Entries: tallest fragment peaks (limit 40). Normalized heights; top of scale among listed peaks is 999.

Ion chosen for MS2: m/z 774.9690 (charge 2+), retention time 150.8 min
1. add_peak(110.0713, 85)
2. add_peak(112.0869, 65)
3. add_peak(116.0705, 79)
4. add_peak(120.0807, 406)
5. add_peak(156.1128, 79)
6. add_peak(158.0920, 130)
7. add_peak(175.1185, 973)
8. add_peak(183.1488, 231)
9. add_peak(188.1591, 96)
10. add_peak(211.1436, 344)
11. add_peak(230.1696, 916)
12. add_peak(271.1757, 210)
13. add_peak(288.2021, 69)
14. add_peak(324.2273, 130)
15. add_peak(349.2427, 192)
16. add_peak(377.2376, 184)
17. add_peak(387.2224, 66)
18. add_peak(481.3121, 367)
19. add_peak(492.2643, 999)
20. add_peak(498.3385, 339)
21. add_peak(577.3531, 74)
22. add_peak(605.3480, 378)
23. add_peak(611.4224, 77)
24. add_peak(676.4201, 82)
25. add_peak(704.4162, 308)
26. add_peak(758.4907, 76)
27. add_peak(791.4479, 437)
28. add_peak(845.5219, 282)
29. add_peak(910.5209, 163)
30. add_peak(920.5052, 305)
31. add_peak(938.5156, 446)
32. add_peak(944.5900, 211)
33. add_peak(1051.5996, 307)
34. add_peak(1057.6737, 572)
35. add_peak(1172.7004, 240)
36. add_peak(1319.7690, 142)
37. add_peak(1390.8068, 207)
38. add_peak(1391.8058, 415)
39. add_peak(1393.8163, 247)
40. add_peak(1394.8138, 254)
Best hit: [+229.1629]-FDLVSFIPLLR
Match confidence: 0.99
Formula: C73[13C]4H122N15[15N]O17
Monoisotopic mass: 1547.9278 Da
Mass error: -2.8 ppm
Explained intensity: 85%
Bond coverage: 9 of 10
Species: Mus musculus
Stretches of unproven order: P8-L9
Annotation: 112.09: imm. R-NH3 | 120.08: imm. F | 158.09: y(1)-NH3 | 175.12: y(1) | 183.15: internal IP-CO | 211.14: internal IP | 230.17: tag ion | 271.18: y(2)-NH3 | 288.20: y(2) | 324.23: internal IPL | 349.24: a(1) | 377.24: b(1) | 481.31: y(4)-NH3 | 492.26: b(2) | 498.34: y(4) | 577.35: a(3) | 605.35: b(3) | 611.42: y(5) | 676.42: a(4) | 704.42: b(4) | 758.49: y(6) | 791.45: b(5) | 845.52: y(7) | 910.52: a(6) | 920.51: b(6)-H2O | 938.52: b(6) | 944.59: y(8) | 1051.60: b(7) | 1057.67: y(9) | 1172.70: y(10)

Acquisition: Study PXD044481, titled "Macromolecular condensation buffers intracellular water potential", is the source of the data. The sample under study is from Mus musculus. The enzyme used for digestion was trypsin. MS instrument: Q Exactive | fragmentation: HCD.